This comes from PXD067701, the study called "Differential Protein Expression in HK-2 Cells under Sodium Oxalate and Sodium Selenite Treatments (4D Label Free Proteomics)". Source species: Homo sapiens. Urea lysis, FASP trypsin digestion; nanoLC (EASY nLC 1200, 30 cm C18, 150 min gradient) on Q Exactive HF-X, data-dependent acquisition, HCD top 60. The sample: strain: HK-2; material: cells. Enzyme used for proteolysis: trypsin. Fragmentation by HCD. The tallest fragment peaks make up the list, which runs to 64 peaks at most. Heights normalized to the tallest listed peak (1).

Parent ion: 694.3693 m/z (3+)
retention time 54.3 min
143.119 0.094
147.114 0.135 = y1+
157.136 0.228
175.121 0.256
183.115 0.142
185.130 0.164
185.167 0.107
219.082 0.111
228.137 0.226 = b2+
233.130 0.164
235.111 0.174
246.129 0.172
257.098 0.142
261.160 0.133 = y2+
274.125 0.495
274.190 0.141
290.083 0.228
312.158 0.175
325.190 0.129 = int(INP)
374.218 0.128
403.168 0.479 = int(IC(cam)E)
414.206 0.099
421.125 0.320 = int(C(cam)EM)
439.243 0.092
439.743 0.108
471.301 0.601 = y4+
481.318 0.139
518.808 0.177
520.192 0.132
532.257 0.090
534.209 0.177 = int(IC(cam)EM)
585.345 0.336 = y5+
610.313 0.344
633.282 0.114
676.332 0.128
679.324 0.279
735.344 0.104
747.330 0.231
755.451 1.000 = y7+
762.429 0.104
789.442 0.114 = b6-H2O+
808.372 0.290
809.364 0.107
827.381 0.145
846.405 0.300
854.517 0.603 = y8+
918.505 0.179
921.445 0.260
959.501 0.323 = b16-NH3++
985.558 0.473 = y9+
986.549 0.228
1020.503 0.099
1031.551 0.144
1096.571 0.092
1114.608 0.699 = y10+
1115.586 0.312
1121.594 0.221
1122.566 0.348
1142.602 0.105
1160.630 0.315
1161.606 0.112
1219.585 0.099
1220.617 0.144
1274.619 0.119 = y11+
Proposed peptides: {"LNYFRIC(cam)EMVGINPLNK": "secure"}
PTMs: carbamidomethylation on C7 | Calculated mass: 2080.0598 Da | Mass error: +12.6 ppm | Protein match: C-type lectin domain family 4 member E (CLEC4E, Q9ULY5) | Residues: 199-215 | Cleavage: one end was not made by the enzyme | Order not fixed by the main ion series: L1-N2, Y3-I6, G11-I12, P14-L15